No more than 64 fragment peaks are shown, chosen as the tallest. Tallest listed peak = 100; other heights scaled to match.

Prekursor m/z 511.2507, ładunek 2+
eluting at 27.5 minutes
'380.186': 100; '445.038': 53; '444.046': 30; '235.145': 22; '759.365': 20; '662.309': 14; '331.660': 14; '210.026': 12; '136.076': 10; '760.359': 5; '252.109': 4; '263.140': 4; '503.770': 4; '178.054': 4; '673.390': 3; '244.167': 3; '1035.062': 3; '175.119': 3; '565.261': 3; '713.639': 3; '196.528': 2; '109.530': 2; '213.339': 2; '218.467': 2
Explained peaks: y(1) +R (175.119) | y(5) (565.261) | y(6) +P (662.309) | y(6)++ (331.660) | y(7) +P (759.365) | y(7)++ (380.186) | b(2) +YV (263.140) | a(2) (235.145) | imm. Y (136.076)
What it could be:
  YVPPSSTDR (99%)
Calculated monoisotopic mass: 1020.4876 Da | Protein: Mucin-1 (MUC1, P15941) | Precursor neutral mass: 1020.487 Da | Residues the ladder does not order: Y1-V2, S5-D8

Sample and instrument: The sample material stems from Homo sapiens. Recorded for this sample: material: tracheal aspirate; clinical group: intubated premature infant with lung injury. The peptides come from proteins digested with trypsin. Mass spectrometer Q Exactive, fragmentation HCD.